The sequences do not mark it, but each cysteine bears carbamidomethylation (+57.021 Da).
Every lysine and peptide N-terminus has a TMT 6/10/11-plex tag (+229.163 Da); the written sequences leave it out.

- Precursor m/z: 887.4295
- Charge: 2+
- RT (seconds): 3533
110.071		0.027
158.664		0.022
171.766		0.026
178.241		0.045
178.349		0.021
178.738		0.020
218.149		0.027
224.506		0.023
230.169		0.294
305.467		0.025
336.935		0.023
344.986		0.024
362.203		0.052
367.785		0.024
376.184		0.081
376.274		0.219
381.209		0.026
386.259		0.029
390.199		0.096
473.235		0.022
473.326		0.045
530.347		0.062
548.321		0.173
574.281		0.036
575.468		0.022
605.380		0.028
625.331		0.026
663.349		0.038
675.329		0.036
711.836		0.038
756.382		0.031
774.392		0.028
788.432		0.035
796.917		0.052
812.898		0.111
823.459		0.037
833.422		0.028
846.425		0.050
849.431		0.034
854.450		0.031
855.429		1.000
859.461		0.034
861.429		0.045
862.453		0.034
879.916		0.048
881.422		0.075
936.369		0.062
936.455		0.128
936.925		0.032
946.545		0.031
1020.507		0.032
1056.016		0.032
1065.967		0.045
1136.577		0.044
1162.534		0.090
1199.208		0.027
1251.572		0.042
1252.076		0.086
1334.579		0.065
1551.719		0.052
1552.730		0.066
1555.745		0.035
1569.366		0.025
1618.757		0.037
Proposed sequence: CM[+15.9949]TTVSWDGDK
Estimated probability: 0.99
Precursor mass error: -1.9 ppm
Matched intensity: 57%
Bond coverage: 7 of 10
Protein: Cytosolic fatty-acid binding proteins domain-containing protein (RBP1, A0ABI7XRT8)
Residues: 83-93
Residues whose order the peaks leave open: M2-T3, T4-V5, G9-D10
Labelled peaks:
855.429  parent-CH4SO++
230.169  intact tag
376.274  y1
548.321  y3
936.455  y6
390.199  b1
1162.534  b8-CH4SO
1334.579  b10-CH4SO
362.203  a1
861.429  b6-CH4SO
1136.577  y8
663.349  y4
574.281  b3-CH4SO
675.329  b4-CH4SO
849.431  y5
774.392  b5-CH4SO
473.235  b2-CH4SO

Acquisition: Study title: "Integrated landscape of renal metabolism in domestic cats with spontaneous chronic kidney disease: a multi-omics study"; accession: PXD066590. This one is from Felis catus. The sample: material: kidney cortex. The enzyme used for digestion was trypsin. MS instrument: Orbitrap Fusion Lumos.